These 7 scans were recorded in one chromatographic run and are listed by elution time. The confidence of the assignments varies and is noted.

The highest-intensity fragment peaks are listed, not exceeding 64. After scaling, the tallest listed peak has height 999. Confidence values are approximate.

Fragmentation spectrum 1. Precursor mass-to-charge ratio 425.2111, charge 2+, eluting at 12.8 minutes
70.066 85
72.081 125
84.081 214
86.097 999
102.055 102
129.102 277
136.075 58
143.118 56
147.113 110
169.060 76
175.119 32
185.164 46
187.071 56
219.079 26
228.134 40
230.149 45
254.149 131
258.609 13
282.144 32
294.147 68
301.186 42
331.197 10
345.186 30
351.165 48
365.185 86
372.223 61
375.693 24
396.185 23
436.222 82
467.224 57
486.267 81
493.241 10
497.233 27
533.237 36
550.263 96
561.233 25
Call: not identified

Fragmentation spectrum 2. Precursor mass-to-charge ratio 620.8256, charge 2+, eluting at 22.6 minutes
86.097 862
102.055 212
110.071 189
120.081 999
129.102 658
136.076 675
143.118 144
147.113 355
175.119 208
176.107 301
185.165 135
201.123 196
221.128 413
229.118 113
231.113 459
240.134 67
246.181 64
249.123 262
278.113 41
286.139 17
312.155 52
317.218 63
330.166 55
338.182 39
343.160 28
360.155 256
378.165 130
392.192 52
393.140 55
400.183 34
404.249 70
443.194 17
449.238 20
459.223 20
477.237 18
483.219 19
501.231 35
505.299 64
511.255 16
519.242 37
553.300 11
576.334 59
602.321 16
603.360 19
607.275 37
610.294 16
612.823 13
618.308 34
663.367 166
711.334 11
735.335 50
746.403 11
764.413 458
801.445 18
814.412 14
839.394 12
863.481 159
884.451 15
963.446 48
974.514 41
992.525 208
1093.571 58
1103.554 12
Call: TFEVEFEVLK
Confidence in the match: fair
Peak assignments:
86.097 → immonium L/I
102.055 → immonium E
120.081 → immonium F
129.102 → y1-H2O
147.113 → y1
201.123 → int EV-CO
221.128 → a2
229.118 → int EV
231.113 → b2-H2O
249.123 → b2
360.155 → b3-H2O
378.165 → b3
449.238 → a4
459.223 → b4-H2O
477.237 → b4
735.335 → b6-H2O
746.403 → y6-H2O
764.413 → y6
863.481 → y7
963.446 → b8-H2O
974.514 → y8-H2O
992.525 → y8

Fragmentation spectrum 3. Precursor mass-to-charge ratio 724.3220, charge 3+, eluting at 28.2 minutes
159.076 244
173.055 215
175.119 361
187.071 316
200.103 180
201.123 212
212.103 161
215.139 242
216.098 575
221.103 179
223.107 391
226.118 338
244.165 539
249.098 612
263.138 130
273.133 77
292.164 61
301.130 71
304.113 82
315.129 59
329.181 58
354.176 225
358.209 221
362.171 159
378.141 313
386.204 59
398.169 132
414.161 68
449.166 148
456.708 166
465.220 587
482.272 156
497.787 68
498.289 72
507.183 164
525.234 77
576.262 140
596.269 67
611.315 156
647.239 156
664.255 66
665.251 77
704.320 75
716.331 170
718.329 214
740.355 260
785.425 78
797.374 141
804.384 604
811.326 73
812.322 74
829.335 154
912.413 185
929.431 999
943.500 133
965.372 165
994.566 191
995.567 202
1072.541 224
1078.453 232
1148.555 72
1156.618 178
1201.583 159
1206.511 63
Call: no confident match

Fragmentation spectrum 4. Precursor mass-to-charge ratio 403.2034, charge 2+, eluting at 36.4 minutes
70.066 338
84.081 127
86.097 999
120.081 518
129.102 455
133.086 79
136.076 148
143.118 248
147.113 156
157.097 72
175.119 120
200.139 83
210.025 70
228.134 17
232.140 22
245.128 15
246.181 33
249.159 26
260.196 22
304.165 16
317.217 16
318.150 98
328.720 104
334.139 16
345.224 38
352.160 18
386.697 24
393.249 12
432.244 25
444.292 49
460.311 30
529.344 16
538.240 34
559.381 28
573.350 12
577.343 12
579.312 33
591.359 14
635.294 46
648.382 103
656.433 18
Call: no reliable match

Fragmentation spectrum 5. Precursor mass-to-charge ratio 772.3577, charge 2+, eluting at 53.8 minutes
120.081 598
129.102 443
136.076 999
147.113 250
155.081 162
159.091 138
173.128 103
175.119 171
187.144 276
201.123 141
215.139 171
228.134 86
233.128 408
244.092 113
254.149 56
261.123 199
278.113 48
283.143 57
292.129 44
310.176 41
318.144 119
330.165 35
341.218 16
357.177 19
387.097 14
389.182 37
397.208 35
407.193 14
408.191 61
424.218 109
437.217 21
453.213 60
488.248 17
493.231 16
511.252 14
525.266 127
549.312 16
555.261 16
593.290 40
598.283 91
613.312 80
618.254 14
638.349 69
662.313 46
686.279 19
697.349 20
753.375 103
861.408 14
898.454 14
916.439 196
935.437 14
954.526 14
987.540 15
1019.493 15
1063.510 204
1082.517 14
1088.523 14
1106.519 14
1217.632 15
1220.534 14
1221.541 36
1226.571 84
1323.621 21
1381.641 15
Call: no peptide assigned

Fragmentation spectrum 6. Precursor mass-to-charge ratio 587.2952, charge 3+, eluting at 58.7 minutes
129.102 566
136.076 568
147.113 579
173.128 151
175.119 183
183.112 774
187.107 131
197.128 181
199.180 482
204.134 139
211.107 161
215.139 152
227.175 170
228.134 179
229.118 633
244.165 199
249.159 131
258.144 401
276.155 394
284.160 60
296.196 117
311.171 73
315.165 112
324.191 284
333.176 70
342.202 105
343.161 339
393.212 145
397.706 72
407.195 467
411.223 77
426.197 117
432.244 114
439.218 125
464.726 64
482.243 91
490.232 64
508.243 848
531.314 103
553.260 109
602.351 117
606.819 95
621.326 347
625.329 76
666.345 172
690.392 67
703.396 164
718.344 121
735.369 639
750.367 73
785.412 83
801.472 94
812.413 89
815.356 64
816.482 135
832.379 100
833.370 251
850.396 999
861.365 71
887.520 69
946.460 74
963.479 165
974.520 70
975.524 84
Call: no confident match

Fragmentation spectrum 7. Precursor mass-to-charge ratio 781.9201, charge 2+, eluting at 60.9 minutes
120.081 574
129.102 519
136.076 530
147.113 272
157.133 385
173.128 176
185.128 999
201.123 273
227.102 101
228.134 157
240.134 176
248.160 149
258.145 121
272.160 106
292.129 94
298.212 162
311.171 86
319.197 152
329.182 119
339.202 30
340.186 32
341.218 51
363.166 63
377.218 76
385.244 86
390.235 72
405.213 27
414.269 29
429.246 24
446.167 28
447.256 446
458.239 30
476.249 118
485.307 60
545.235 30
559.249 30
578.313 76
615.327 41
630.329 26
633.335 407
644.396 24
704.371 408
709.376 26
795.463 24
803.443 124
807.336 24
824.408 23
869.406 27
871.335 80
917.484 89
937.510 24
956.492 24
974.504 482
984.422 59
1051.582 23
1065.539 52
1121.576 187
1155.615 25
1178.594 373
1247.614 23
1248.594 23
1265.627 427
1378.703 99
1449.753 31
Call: unidentified

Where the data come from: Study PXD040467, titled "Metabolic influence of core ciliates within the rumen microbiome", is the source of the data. In terms of species, the sample is from Bos taurus. Recorded for this sample: material: rumen fluid; extract: SDS lysate, in-gel tryptic digest. Peptides were produced with trypsin as the protease. MS instrument: Q Exactive HF.